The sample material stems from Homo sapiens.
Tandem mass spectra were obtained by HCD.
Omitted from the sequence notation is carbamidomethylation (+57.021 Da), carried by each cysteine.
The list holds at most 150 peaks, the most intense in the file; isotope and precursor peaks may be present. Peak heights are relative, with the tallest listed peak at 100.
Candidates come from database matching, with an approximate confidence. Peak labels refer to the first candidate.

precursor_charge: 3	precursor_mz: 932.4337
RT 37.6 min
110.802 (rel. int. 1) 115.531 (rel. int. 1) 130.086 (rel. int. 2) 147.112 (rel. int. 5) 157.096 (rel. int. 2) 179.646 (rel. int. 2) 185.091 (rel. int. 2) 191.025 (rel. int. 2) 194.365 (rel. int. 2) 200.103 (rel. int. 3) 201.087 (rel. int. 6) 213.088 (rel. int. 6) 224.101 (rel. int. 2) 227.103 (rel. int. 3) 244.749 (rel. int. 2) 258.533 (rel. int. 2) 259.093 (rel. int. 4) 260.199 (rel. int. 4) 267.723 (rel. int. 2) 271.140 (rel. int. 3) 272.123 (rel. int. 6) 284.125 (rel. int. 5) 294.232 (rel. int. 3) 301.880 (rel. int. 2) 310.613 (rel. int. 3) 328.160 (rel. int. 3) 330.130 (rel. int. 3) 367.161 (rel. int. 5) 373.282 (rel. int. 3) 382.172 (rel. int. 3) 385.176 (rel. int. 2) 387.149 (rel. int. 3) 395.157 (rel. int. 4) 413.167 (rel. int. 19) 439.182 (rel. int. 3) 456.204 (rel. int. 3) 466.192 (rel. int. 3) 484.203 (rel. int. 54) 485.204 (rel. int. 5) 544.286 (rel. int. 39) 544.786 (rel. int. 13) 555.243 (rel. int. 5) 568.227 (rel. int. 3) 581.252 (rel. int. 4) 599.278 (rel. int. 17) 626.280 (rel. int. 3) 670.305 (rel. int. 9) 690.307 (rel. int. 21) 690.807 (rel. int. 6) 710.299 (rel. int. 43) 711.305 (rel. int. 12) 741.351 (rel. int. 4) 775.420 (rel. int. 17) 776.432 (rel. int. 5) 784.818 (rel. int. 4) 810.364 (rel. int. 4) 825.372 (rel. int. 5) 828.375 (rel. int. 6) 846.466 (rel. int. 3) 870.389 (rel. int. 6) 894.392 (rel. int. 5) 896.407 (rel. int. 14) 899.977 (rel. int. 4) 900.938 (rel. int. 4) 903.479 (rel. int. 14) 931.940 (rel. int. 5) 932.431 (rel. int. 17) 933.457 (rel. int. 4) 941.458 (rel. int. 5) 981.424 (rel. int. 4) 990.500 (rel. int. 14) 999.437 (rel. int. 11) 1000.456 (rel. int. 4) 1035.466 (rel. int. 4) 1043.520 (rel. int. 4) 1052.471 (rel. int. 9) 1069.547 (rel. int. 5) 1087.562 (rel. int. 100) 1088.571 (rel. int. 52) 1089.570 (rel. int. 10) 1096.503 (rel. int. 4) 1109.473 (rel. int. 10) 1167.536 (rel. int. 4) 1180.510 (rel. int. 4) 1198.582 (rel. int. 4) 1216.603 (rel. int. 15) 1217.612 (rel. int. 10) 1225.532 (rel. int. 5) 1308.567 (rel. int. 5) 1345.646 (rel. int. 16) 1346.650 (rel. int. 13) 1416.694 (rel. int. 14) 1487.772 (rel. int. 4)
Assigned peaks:
147.11 → y1 +K
260.20 → y2 +I
373.28 → y3 +L
775.42 → y7
846.47 → y8 +A
903.48 → y9 +G
990.50 → y10 +S
1087.56 → y11 +P
544.29 → y11++
1216.60 → y12 +E
1345.65 → y13 +E
1416.69 → y14 +A
1043.52 → y22++
213.09 → b2 +PD
284.13 → b3 +A
413.17 → b4 +E
484.20 → b5 +A
581.25 → b6 +P
710.30 → b7 +E
894.39 → b9 +PS
981.42 → b10 +S
1052.47 → b11 +A
1109.47 → b12 +G
1180.51 → b13 +A
1308.57 → b14 +Q
130.09 → y1-NH3
1069.55 → y11-H2O
1198.58 → y12-H2O
395.16 → b4-H2O
466.19 → b5-H2O
185.09 → a2
932.43 → precursor+++
200.10 → internal AQ
201.09 → internal AE
227.10 → internal PE
259.09 → internal EE
271.14 → internal AQA
272.12 → internal AEA
328.16 → internal AGAQ
330.13 → internal AEE
387.15 → internal DAEA
485.20 → b5 iso1
544.79 → y11++ iso1
711.31 → b7 iso1
1088.57 → y11 iso1
1089.57 → y11 iso2
1217.61 → y12 iso1
1346.65 → y13 iso1
Proposed peptides:
* PDAEAPEPSSAGAQAAEEPSGAGSEELIK | 0.99
Modifications: none; Theoretical neutral mass: 2794.2781 Da; Explained intensity: 74%; Protein: Caveolae-associated protein 1 (CAVIN1, Q6NZI2); Organism: Homo sapiens; Observed mass: 2794.279 Da